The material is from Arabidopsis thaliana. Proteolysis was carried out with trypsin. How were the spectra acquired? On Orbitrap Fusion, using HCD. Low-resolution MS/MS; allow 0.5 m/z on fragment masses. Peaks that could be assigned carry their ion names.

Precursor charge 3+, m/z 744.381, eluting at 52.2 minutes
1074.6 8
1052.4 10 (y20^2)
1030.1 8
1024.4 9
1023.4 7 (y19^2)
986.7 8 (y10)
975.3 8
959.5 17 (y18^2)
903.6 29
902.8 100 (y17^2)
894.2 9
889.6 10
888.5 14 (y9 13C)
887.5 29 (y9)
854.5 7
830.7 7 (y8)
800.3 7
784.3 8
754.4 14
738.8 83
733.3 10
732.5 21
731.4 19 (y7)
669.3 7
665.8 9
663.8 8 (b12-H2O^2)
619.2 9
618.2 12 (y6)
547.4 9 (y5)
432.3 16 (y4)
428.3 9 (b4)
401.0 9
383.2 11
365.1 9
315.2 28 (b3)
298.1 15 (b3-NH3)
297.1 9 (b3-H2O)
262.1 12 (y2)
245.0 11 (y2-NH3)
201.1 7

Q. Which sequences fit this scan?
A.
1. QGEIPYREGQSVGVIADGIDK: secure

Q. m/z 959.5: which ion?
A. m/z 959.5 represents y18^2, namely the last 18 residues (IPYREGQSVGVIADGIDK), charge 2+.

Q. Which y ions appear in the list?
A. y2, y4, y5, y6, y7, y8, y9, y10, y17, y18, y19 and y20.

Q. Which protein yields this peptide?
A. Ferredoxin--NADP reductase, leaf isozyme 2, chloroplastic (LFNR2, Q8W493), residues 120 to 140 (not unique: other genes encoding it, 2).